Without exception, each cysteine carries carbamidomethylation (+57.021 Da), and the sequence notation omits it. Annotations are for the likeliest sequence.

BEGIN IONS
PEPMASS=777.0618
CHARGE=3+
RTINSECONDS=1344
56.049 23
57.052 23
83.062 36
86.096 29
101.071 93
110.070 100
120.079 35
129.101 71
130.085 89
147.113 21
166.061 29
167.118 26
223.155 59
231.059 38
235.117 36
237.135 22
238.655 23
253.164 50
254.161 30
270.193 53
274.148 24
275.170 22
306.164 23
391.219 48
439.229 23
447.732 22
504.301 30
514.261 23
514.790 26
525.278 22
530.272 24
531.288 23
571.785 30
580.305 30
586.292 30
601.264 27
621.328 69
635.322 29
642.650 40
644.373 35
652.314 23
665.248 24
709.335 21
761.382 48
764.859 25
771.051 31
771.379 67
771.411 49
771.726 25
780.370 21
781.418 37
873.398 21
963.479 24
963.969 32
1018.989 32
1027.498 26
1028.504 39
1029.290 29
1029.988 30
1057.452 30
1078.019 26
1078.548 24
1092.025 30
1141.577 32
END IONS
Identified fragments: 86.096 (immonium L/I) | 101.071 (immonium Q) | 110.070 (immonium H) | 120.079 (immonium F) | 129.101 (y1-H2O) | 130.085 (y1-NH3) | 147.113 (y1) | 253.164 (b2-NH3) | 270.193 (b2) | 275.170 (y2) | 391.219 (y7++) | 504.301 (b4) | 514.261 (y5-NH3) | 530.272 (y9++) | 531.288 (y5) | 635.322 (b10++) | 644.373 (y6) | 709.335 (y12++) | 771.051 (prec-NH3+++) | 771.379 (prec-NH3+++ isotope) | 781.418 (y7) | 963.479 (b15++) | 1018.989 (b17-NH3++) | 1027.498 (b17++) | 1029.988 (y17++) | 1141.577 (b9)
Top candidate: IRPHIFFDDQMFHIQGAQK via the M+1 peak 0.90
Modifications: none | Explained intensity: 48% | Cleavages seen: 11 of 18 | Measured neutral mass: 2328.164 Da (M+1 peak)

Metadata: Proteins were cut into peptides with trypsin. Note that fragmentation was by CID.